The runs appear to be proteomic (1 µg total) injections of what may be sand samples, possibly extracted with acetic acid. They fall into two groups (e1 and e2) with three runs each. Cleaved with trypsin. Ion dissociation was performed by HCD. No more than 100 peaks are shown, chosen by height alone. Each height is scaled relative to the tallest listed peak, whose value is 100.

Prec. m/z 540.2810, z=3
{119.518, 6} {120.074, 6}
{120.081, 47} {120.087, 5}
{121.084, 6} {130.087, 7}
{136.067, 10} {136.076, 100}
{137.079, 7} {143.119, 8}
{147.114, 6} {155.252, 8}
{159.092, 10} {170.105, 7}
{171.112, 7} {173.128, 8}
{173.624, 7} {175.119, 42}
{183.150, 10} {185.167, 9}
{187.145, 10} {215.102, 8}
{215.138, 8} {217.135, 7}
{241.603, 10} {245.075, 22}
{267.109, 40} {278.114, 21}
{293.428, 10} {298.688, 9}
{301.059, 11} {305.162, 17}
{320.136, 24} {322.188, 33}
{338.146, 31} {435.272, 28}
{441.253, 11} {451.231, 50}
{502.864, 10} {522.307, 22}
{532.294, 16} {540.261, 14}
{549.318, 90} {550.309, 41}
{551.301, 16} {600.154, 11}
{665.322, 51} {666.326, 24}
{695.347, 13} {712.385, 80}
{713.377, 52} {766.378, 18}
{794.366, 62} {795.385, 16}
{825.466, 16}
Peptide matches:
  HEALVDELYNLFR (prob. 0.99)
Molecular formula: C74H111N19O22
Calculated monoisotopic mass: 1617.8151 Da
Precursor error: +3.7 ppm
Explained intensity: 69%
Bonds covered: 10 of 12
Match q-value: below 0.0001
Neutral mass: 1617.821 Da
Order taken from the database: H1-E2, V5-D6
Matched peaks: 136.076: imm(Y) | 549.318: y4 | 712.385: y5 | 794.366: b7 | 665.322: b6 | 451.231: b4 | 120.081: imm(F) | 175.119: y1 | 267.109: b2 | 322.188: y2 | 338.146: b3 | 435.272: y3 | 666.326: b6 isotope | 320.136: b3-H2O | 245.075: int DE | 278.114: int YN | 766.378: a7 | 305.162: y2-NH3 | 825.466: y6 | 532.294: b5-H2O | 695.347: y5-NH3 | 215.102: int VD | 137.079: imm(Y) isotope | 121.084: imm(F) isotope